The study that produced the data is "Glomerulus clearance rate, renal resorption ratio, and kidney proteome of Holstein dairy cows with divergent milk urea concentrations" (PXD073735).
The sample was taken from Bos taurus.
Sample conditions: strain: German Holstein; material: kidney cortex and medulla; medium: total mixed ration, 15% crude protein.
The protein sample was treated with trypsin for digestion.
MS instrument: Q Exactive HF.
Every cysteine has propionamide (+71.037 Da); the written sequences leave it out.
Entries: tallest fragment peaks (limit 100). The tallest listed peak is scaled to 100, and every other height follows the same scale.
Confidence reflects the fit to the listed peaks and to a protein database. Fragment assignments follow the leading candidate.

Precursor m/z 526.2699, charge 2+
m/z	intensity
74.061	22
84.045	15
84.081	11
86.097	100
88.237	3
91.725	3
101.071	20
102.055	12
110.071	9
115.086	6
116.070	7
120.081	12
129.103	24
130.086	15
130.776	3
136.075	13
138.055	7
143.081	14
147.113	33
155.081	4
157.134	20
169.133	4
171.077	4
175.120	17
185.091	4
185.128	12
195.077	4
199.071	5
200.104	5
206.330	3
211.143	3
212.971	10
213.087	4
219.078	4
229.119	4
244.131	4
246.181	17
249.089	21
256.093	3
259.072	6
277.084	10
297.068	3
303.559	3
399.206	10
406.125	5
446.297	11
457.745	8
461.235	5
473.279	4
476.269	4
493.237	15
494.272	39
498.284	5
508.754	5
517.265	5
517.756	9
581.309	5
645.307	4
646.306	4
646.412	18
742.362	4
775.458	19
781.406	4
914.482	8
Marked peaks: 147.113 y1 +K | 246.181 y2 +V | 446.297 y4 +SI | 646.412 y6 +SL | 775.458 y7 +E | 277.084 b2 +M[Oxidation]E | 406.125 b3 +E | 129.103 y1-H2O | 130.086 y1-NH3 | 213.087 b2-CH4SO | 259.072 b2-H2O | 742.362 b7-CH4SO | 249.089 a2 | 494.272 prec-CH4SO^2 | 517.265 prec-H2O^2 | 517.756 prec-NH3^2 | 84.045 imm(E-H2O) | 84.081 imm(K-NH3) | 86.097 imm(L/I) | 102.055 imm(E)
Best match: M[Oxidation]EESLSIVK
Est. probability: 99%
Theoretical neutral mass: 1050.5267 Da | Precursor mass error: -1.4 ppm | Bond coverage: 5 of 8 | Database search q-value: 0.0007 | Source protein: Vacuolar fusion protein CCZ1 homolog (CCZ1, Q0VD30) | Protein's organism: Bos taurus | Measured neutral mass: 1050.525 Da